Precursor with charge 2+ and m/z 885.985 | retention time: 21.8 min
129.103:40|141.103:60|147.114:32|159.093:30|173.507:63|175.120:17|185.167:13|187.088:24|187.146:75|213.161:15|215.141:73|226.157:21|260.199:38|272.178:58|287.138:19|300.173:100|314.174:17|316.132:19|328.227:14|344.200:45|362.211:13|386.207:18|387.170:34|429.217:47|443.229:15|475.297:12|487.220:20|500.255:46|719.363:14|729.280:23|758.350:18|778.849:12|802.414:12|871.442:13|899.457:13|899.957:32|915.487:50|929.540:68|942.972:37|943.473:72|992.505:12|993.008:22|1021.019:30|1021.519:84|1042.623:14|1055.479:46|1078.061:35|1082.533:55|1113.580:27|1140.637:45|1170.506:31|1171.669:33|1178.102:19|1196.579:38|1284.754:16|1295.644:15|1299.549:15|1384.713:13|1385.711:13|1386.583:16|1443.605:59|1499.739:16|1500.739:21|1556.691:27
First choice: TEQQIEIPEGVTVSIK
P(correct): 90%
Molecular formula: C77H131N19O28
Calculated monoisotopic mass: 1769.9411 Da
Share of listed intensity explained: 13%
Protein: Large ribosomal subunit protein uL6B (RPL9B, P51401)
Protein positions: 6-21
Residues the ladder does not order: T1-Q4, P8-S14
Peak assignments: 147.114 y1 +K, 260.199 y2 +I, 929.540 y9, 1042.623 y10 +I, 1171.669 y11 +E, 1284.754 y12 +I, 487.220 b4, 129.103 y1-H2O

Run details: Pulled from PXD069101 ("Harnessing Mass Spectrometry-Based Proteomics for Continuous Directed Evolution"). The sample was sourced from Saccharomyces cerevisiae. Sample details: method: nano C18 LC, Orbitrap Fusion DDA, label-free. For digestion, trypsin was used. The fragments were produced by HCD.